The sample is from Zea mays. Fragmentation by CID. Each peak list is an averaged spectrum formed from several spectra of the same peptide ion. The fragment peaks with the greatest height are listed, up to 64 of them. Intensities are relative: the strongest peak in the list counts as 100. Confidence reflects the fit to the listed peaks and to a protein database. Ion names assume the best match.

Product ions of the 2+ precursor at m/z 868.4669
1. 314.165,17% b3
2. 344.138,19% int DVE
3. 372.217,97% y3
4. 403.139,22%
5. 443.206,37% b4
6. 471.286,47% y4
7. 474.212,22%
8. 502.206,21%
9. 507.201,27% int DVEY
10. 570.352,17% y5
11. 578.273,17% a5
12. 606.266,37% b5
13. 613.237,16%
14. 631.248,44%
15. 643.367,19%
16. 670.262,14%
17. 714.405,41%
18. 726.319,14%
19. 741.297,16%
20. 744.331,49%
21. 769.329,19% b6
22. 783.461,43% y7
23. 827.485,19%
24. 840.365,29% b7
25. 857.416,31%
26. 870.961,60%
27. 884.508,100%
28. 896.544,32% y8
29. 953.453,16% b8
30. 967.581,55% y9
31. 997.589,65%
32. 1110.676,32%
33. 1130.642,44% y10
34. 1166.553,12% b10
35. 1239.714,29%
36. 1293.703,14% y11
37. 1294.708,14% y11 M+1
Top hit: VDVEYYAINVVVPQK - 99%
Matched intensity: 49%
Bond coverage: 9 of 14